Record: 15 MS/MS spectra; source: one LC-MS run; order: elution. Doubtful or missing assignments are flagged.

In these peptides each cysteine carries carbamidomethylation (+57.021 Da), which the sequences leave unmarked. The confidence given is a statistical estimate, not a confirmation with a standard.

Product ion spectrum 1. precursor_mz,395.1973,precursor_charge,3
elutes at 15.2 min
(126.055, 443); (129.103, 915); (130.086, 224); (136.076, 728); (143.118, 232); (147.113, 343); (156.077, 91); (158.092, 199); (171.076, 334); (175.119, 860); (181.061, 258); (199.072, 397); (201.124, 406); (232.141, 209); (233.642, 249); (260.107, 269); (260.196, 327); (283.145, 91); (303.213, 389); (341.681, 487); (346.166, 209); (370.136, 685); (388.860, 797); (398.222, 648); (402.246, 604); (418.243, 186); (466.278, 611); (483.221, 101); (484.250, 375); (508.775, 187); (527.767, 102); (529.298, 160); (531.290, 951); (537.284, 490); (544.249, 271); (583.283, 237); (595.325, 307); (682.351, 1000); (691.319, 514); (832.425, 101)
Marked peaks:
175.119 y1 +R
303.213 y2 +K
466.278 y3 +Y
233.642 y3^2+
595.325 y4 +E
682.351 y5 +S
341.681 y5^2+
398.222 y6^2+ +I
484.250 y8^2+ +GD
527.767 y9^2+ +S
158.092 y1-17
199.072 b2-17
370.136 b4-18
483.221 b5-18
388.860 precursor-18^3+
201.124 internal-IS
136.076 imm Y
Peptide: QSGDISEYKR isolated at M+1
Confidence: very strong, 99%
Other contenders: none in contention
Formula: C49H79N15O19
Protein: Uncharacterized protein DDB_G0290685 (DDB_G0290685, Q54G14)
Precursor neutral mass: 1182.570 Da (M+1 peak)

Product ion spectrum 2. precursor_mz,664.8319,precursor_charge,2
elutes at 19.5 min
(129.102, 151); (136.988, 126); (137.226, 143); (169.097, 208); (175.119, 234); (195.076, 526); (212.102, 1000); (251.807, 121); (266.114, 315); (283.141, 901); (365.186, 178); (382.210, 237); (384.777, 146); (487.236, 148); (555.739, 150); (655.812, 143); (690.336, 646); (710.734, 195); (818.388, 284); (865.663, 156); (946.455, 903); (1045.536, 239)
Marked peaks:
175.119 y1 +R
690.336 y7
818.388 y8 +Q
946.455 y9 +Q
212.102 b2 +NP
283.141 b3 +A
382.210 b4 +V
195.076 b2-17
266.114 b3-17
365.186 b4-17
655.812 precursor-17^2+
169.097 internal-PA
Peptide: NPAVQQGAMNAAR isolated at M+1
Confidence: very strong, 99%
Other contenders: none in contention
Formula: C53H90N20O18S
Protein: BAR domain-containing protein (DDB_G0287257, Q54KM5)
Precursor neutral mass: 1327.649 Da (M+1 peak)

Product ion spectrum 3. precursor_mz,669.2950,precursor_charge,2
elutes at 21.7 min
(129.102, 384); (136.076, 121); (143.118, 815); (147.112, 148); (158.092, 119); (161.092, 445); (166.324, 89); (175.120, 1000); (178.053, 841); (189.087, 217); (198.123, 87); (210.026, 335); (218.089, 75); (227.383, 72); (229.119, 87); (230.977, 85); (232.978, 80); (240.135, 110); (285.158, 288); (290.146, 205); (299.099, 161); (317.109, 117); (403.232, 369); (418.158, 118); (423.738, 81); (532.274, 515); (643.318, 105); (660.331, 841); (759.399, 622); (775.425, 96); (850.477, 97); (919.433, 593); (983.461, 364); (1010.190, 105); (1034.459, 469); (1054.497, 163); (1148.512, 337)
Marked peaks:
175.120 y1 +R
290.146 y2 +D
403.232 y3 +L
532.274 y4 +E
660.331 y5 +Q
759.399 y6 +V
919.433 y7 +C
1034.459 y8 +D
1148.512 y9 +N
189.087 b2 +TS
418.158 b4 +ND
158.092 y1-17
161.092 a2
229.119 internal-LD
299.099 internal-SND-18
317.109 internal-SND
Peptide: TSNDCVQELDR isolated at M+1
Confidence: very strong, 99%
Other contenders: none in contention
Formula: C51H85N17O23S
Protein: Protein psiM (psiM, Q54P69)
Precursor neutral mass: 1336.575 Da (M+1 peak)

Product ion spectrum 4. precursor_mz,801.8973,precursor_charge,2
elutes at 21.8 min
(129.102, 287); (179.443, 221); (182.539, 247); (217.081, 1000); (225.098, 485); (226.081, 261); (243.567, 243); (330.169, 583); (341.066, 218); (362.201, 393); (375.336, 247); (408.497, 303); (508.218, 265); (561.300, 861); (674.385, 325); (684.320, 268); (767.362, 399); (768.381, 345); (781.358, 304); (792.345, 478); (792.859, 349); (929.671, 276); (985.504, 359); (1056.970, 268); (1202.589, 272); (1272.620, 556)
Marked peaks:
362.201 y3 +NTK
561.300 y5 +AQ
674.385 y6 +L
985.504 y9 +SSH
1272.620 y12 +ADT
217.081 b2 +TD
330.169 b3 +I
129.102 y1-18
225.098 internal-SH
Peptide: TDIADTSSHLAQNTK isolated at M+1
Confidence: strong, 90%
Other contenders: none in contention
Formula: C65H108N20O27
Precursor neutral mass: 1601.780 Da (M+1 peak)

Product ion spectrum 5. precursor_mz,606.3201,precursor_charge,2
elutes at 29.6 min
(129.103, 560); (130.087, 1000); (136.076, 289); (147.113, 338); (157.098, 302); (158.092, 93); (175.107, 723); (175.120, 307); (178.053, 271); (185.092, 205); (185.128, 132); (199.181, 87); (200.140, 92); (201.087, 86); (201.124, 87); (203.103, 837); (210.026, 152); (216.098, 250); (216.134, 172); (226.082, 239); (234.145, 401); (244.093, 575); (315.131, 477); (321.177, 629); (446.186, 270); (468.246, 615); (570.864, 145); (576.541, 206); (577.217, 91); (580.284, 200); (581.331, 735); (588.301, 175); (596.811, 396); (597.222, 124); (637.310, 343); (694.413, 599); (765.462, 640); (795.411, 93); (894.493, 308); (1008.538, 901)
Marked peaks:
147.113 y1 +K
234.145 y2 +S
321.177 y3 +S
468.246 y4 +F
581.331 y5 +I
694.413 y6 +I
894.493 y8 +EA
1008.538 y9 +N
203.103 b2 +TT
446.186 b4 +NE
129.103 y1-18
130.087 y1-17
216.134 y2-18
185.092 b2-18
175.107 a2
596.811 precursor-18^2+
185.128 internal-AI
201.087 internal-EA
216.098 internal-TN
226.082 internal-NE-18
244.093 internal-NE
315.131 internal-NEA
Peptide: TTNEAIIFSSK isolated at M+1
Confidence: very strong, 99%
Other contenders: none in contention
Formula: C53H87N13O19
Protein: cAMP-inducible prespore protein D7 (D7, P54682)
Precursor neutral mass: 1210.626 Da (M+1 peak)

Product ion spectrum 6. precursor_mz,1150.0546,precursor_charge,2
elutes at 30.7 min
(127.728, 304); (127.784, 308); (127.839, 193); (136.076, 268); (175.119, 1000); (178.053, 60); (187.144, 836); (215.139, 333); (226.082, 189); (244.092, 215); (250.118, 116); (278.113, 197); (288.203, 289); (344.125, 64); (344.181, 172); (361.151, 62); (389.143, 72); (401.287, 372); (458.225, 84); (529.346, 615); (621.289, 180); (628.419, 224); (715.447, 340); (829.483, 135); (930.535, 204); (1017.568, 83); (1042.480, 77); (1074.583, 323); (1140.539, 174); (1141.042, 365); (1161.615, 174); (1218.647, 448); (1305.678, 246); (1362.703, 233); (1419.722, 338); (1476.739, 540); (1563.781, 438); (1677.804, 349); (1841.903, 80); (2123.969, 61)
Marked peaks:
175.119 y1 +R
288.203 y2 +I
401.287 y3 +L
529.346 y4 +Q
628.419 y5 +V
715.447 y6 +S
829.483 y7 +N
930.535 y8 +T
1017.568 y9 +S
1074.583 y10 +G
1161.615 y11 +S
1218.647 y12 +G
1305.678 y13 +S
1362.703 y14 +G
1419.722 y15 +G
1476.739 y16 +G
1563.781 y17 +S
1677.804 y18 +N
1042.480 y21^2+ +ENY
215.139 b2 +TI
344.181 b3 +E
458.225 b4 +N
621.289 b5 +Y
2123.969 b22
187.144 a2
1140.539 precursor-18^2+
1141.042 precursor-17^2+
226.082 internal-EN-18
244.092 internal-EN
250.118 internal-NY-28
278.113 internal-NY
136.076 imm Y
Peptide: TIENYNSGGGSGSGSTNSVQLIR isolated at M+1
Confidence: very strong, 99%
Other contenders: none in contention
Formula: C93H152N30O38
Protein: RCR-type E3 ubiquitin transferase (DDB_G0284853, Q54P29)
Precursor neutral mass: 2298.095 Da (M+1 peak)

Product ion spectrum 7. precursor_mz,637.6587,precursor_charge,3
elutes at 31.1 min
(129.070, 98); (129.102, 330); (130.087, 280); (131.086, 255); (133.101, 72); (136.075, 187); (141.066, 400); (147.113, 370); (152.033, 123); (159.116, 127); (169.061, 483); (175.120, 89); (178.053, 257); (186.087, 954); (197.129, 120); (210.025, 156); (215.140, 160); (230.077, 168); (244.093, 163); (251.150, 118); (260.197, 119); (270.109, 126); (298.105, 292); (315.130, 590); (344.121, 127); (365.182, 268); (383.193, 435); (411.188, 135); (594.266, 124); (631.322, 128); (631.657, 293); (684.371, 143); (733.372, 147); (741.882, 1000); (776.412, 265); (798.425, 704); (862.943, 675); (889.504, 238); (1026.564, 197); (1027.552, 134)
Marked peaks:
147.113 y1 +K
260.197 y2 +I
776.412 y8
889.504 y9 +I
1026.564 y10 +H
684.371 y13^2+ +NNL
741.882 y14^2+ +D
798.425 y15^2+ +I
862.943 y16^2+ +E
186.087 b2 +AN
315.130 b3 +E
129.102 y1-18
130.087 y1-17
733.372 y14-17^2+
169.061 b2-17
298.105 b3-17
411.188 b4-17
631.322 precursor-18^3+
631.657 precursor-17^3+
230.077 internal-DN
244.093 internal-NE
251.150 internal-LH
344.121 internal-DNN
Peptide: ANEIDNNLHISESAAAIK isolated at M+1
Confidence: very strong, 99%
Other contenders: none in contention
Formula: C80H132N24O30
Protein: RNA-binding region RNP-1 domain-containing protein (DDB_G0291155, Q54F26)
Precursor neutral mass: 1909.954 Da (M+1 peak)

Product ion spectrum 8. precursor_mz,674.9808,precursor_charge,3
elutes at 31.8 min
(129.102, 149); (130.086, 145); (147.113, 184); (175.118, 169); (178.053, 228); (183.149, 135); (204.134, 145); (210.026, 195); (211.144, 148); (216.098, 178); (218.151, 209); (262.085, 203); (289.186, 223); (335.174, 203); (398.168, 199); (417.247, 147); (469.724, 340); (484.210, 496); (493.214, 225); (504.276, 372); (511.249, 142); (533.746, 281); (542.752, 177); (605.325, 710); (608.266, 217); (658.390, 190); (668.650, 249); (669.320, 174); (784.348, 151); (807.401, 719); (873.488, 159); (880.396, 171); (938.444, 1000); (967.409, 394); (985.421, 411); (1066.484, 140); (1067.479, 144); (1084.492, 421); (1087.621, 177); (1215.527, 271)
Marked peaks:
147.113 y1 +K
218.151 y2 +A
289.186 y3 +A
417.247 y4 +Q
504.276 y5 +S
605.325 y6 +T
807.401 y8 +MA
938.444 y9 +M
469.724 y9^2+
211.144 b2 +LP
511.249 b5 +NAD
669.320 b7 +GT
784.348 b8 +D
985.421 b10 +NS
1084.492 b11 +V
1215.527 b12 +M
129.102 y1-18
130.086 y1-17
967.409 b10-18
1066.484 b11-18
183.149 a2
668.650 precursor-18^3+
216.098 internal-SQ
398.168 internal-PNAD
1067.479 b11-18 13C
Peptide: LPNADGTDNSVMMATSQAAK isolated at M+1
Confidence: moderate, 80%
Other contenders: PLNADGTDNSVMMATSQAAK isolated at M+1 (very weak, 20%)
Two adjacent residues could be the other way round.
Precursor neutral mass: 2021.921 Da (M+1 peak)

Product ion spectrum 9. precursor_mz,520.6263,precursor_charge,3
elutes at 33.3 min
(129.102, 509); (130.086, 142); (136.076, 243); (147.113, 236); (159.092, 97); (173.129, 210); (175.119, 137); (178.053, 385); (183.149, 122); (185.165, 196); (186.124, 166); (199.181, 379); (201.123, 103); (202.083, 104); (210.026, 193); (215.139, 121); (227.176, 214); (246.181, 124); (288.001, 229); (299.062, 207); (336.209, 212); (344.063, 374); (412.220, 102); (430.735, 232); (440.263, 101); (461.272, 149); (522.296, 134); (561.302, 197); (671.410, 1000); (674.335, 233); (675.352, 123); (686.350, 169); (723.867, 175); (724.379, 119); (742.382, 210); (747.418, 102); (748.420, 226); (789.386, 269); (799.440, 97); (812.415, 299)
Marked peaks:
147.113 y1 +K
461.272 y4 +SNI
671.410 y6 +PI
336.209 y6^2+
186.124 b2 +GK
561.302 b5 +IDF
675.352 b6 +N
789.386 b7 +N
129.102 y1-18
130.086 y1-17
412.220 internal-PISN
Peptide: GKIDFNNVPISNIK isolated at M+1
Confidence: very strong, 99%
Other contenders: none in contention
Formula: C70H115N19O21
Protein: ATP synthase F(1) complex catalytic subunit beta, mitochondrial (atp5f1b, Q55CS9)
Precursor neutral mass: 1558.857 Da (M+1 peak)

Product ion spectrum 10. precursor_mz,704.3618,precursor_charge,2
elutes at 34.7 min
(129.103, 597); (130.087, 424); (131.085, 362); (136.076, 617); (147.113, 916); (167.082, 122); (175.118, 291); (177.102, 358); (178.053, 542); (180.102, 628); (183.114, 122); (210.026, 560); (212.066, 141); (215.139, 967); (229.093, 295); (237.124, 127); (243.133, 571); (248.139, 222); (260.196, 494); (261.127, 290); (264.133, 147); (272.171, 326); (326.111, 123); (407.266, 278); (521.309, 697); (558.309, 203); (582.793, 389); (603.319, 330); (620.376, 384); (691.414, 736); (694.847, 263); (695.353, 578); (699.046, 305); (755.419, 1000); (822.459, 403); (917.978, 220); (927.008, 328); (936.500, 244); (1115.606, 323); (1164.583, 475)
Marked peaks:
147.113 y1 +K
260.196 y2 +I
407.266 y3 +F
521.309 y4 +N
620.376 y5 +V
691.414 y6 +A
822.459 y7 +M
936.500 y8 +N
1164.583 y10 +NN
582.793 y10^2+
243.133 b2 +IE
129.103 y1-18
130.087 y1-17
215.139 a2
694.847 precursor-18^2+
229.093 internal-NN
695.353 precursor-18^2+ 13C
Peptide: IENNNMAVNFIK isolated at M+1
Confidence: very strong, 99%
Other contenders: none in contention
Formula: C61H99N17O19S
Protein: Gelation factor (abpC, P13466)
Precursor neutral mass: 1406.709 Da (M+1 peak)

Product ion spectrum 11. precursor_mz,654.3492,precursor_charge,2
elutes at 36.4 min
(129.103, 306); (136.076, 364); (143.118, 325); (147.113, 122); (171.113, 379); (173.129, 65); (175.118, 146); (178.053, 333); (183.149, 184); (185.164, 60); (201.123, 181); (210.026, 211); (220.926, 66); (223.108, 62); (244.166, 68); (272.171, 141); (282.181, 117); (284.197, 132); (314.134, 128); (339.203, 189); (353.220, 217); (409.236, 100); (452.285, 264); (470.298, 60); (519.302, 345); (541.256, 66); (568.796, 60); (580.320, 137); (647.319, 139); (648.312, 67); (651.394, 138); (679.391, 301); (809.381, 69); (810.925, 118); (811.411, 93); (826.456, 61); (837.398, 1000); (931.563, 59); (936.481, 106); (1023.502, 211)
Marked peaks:
147.113 y1 +K
837.398 y7
1023.502 y9 +SV
568.796 y10^2+ +I
171.113 b2 +AV
284.197 b3 +I
470.298 b5 +SV
129.103 y1-18
353.220 b4-18
452.285 b5-18
143.118 a2
314.134 internal-PTD
Peptide: AVISVPTDFTEK isolated at M+1
Confidence: strong, 90%
Other contenders: none in contention
Formula: C59H95N13O20
Protein: Heat shock 70-related protein 5 (DDB_G0285709, Q54MR6)
Precursor neutral mass: 1306.684 Da (M+1 peak)

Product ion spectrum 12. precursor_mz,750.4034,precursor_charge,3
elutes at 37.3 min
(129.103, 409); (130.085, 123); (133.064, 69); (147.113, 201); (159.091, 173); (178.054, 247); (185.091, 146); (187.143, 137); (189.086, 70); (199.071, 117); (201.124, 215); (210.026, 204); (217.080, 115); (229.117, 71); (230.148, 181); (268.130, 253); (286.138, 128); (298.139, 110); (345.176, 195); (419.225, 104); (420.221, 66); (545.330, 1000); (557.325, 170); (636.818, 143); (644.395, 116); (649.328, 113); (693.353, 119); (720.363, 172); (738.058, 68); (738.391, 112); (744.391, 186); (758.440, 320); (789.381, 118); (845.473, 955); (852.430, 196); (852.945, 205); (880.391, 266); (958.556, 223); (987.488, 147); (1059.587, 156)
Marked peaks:
147.113 y1 +K
545.330 y5
644.395 y6 +V
758.440 y7 +N
845.473 y8 +S
958.556 y9 +I
1059.587 y10 +T
738.391 y14^2+
230.148 b2 +TK
345.176 b3 +D
557.325 b5 +IV
987.488 b9
852.430 b16^2+
129.103 y1-18
130.085 y1-17
636.818 b12-18^2+
693.353 b13-18^2+
744.391 precursor-17^3+
185.091 internal-PS
189.086 internal-ST
199.071 internal-DT-18
201.124 internal-TV
217.080 internal-DT
229.117 internal-DI
268.130 internal-PST-18
286.138 internal-PST
Peptide: TKDIVDTVDTTTISNVPSTIK isolated at M+1
Confidence: very strong, 99%
Other contenders: none in contention
Formula: C96H166N24O37
Protein: Fucosyltransferase (fut10, Q54L56)
Precursor neutral mass: 2248.188 Da (M+1 peak)

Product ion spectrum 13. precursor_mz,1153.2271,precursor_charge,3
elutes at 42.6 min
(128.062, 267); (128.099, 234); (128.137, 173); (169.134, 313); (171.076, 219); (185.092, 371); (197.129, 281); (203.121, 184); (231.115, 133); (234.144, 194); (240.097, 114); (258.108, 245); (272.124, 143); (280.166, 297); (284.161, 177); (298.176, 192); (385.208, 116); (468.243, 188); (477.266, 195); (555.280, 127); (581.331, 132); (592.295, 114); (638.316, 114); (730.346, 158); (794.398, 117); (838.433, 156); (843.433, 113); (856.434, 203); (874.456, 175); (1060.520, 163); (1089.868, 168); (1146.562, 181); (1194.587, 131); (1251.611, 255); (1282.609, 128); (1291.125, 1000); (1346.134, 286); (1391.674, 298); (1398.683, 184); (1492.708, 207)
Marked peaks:
234.144 y2 +SK
477.266 y4 +KD
592.295 y5 +D
794.398 y7 +TT
1194.587 y11
1251.611 y12 +G
1398.683 y13 +F
1291.125 y25^2+
1060.520 y31^3+
874.456 b9
1282.609 y25-17^2+
171.076 b2-18
258.108 b3-18
555.280 b6-18
856.434 b9-18
1146.562 precursor-17^3+
169.134 internal-PV-28
185.092 internal-SP
197.129 internal-PV
280.166 internal-PVT-18
284.161 internal-SPV
298.176 internal-PVT
385.208 internal-TSPV
Peptide: STSPVTTSIPSFTSSSTSTSLFGPTTTTTDKDSK isolated at M+3
Confidence: weak, 60%
Other contenders: none in contention
Precursor neutral mass: 3456.659 Da (M+3 peak)

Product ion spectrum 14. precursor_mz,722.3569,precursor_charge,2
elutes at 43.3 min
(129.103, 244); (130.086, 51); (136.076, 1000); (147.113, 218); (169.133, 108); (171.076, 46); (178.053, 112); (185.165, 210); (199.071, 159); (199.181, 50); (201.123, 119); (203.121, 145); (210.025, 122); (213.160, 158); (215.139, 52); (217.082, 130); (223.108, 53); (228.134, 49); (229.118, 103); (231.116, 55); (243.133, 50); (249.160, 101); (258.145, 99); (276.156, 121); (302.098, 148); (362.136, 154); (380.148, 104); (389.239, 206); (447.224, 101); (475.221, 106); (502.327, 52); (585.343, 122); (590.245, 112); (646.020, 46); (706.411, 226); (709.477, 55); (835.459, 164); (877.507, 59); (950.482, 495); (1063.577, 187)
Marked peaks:
147.113 y1 +K
276.156 y2 +E
389.239 y3 +L
502.327 y4 +I
706.411 y6 +GF
835.459 y7 +E
950.482 y8 +D
1063.577 y9 +L
217.082 b2 +ES
380.148 b3 +Y
129.103 y1-18
130.086 y1-17
258.145 y2-18
199.071 b2-18
362.136 b3-18
475.221 b4-18
590.245 b5-18
201.123 internal-LD-28
215.139 internal-LE-28
229.118 internal-LD
243.133 internal-LE
302.098 internal-DEG
447.224 internal-EGFI
136.076 imm Y
Peptide: ESYLDEGFILEK isolated at M+1
Confidence: very strong, 99%
Other contenders: none in contention
Formula: C66H99N13O23
Protein: T-complex protein 1 subunit beta (cct2, Q54ES9)
Precursor neutral mass: 1442.699 Da (M+1 peak)

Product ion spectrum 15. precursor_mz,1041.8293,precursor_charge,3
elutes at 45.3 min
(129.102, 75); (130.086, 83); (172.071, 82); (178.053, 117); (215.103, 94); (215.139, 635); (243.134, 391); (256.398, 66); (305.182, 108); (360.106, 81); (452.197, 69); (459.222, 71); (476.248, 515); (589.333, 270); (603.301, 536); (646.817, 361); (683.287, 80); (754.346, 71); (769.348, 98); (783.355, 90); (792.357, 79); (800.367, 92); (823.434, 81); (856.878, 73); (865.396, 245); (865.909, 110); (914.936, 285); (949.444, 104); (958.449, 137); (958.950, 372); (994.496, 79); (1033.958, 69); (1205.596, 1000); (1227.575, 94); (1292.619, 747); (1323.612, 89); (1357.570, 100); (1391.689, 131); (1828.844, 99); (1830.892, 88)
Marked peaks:
305.182 y3 +SAK
476.248 y5 +GN
589.333 y6 +I
823.434 y8 +SF
994.496 y10 +GN
1205.596 y12 +PN
603.301 y12^2+
1292.619 y13 +S
646.817 y13^2+
1391.689 y14 +V
243.134 b2 +EL
865.396 b16^2+
1828.844 b17 +V
914.936 b17^2+
958.449 b18^2+ +S
129.102 y1-18
130.086 y1-17
459.222 y5-17
1323.612 y26-18^2+
683.287 b6-18
754.346 b14-18^2+
783.355 b15-17^2+
856.878 b16-17^2+
949.444 b18-18^2+
215.139 a2
172.071 internal-NG
215.103 internal-VD
360.106 internal-DED
958.950 b18^2+ 13C
Peptide: ELVDEDLGHFAQNGGFVSPNGNSFIGNSAK isolated at M+3
Confidence: strong, 90%
Other contenders: none in contention
Formula: C136H202N38O47
Protein: Conditioned medium factor receptor 1 (cmfB, Q9U641)
Precursor neutral mass: 3122.466 Da (M+3 peak)

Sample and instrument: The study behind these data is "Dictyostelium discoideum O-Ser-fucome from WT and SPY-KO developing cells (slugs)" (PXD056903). The sample was obtained from Dictyostelium discoideum. O-fucosylated proteins of Dictyostelium discoideum slugs were captured by immunoprecipitation with anti-O-Ser-fucose antibodies. Wild-type AX3 was compared with a spy knockout lacking the O-fucosyltransferase, using three biological replicates with three technical replicates each. Sample details: strain: AX3; genotype: wild type; treatment: immunoprecipitation with anti-O-Ser-fucose antibody; extract: anti-FOS immunoprecipitate. The digesting enzyme was trypsin. How were the spectra acquired? On Q Exactive Plus, using HCD.